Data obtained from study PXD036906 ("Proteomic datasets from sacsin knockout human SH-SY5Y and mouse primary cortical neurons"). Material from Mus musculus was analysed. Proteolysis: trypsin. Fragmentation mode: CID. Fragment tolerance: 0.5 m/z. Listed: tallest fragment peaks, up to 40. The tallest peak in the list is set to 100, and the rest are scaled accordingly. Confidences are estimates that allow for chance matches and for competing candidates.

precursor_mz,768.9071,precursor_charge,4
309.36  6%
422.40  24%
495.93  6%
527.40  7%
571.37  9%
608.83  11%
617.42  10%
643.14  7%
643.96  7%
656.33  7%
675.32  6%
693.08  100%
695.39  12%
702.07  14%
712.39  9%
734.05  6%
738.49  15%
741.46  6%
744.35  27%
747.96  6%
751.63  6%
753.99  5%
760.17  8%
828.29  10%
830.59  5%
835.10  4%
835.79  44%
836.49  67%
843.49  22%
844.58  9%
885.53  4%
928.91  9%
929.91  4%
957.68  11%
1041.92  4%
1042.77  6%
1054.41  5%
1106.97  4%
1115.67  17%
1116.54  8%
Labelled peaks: y(4) (617.42); y(4) 2+ (309.36); y(6) (843.49); y(6) 2+ (422.40); y(7) 2+ (495.93); y(13) 2+ (835.79); y(14) 2+ (885.53); y(16) 2+ (957.68); b(5) (675.32); b(12) 2+ (608.83); b(14) 2+ (702.07); b(21) 2+ (1115.67); b(14)-H2O 2+ (693.08); b(15)-H2O 2+ (741.46); a(6) (744.35); y(15) 2+ or b(18) 2+ (928.91); y(6) M+1 (844.58)
Proposed sequence: [+229.1629]-AVGSMPTAGSAGSVPENLNLFPEPGSK[+229.1629] (prob. 0.90)
Modified residues: a TMT 6/10/11-plex tag on the N-terminus and a TMT 6/10/11-plex tag on K27
Matched intensity: 59%
Bonds covered: 8 of 26
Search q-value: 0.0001
Source protein: Stromal membrane-associated protein 2 (Smap2, Q7TN29)
Protein positions: 227-253
Protein's organism: Mus musculus
Observed mass: 3071.599 Da
Residues the ladder does not order: A1-M5, P6-A11, P15-L20, P22-E23, P24-K27